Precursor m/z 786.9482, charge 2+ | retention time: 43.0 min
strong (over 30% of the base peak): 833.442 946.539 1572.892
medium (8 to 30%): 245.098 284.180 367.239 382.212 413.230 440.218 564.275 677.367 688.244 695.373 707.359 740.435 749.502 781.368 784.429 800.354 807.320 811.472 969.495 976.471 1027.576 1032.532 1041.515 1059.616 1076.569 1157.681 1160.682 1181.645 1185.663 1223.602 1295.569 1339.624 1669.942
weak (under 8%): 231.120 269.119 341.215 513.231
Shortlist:
1) LGLETLLGVLNTSSR [probable, 90%]
Modifications: none
Molecular formula: C68H121N19O23
Theoretical neutral mass: 1571.8883 Da
Stretches of unproven order: L1-E4, G8-V9, N11-R15
Fragment assignments: 564.275 y5, 677.367 y6, 833.442 y8, 946.539 y9, 1059.616 y10, 1160.682 y11, 413.230 b4, 740.435 b7, 1572.892 parent

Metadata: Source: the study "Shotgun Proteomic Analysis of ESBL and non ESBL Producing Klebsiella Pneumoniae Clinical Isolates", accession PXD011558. Taxon: Klebsiella pneumoniae subsp. pneumoniae KP5-1. The peptides result from digestion with trypsin. These spectra were measured on TripleTOF 5600.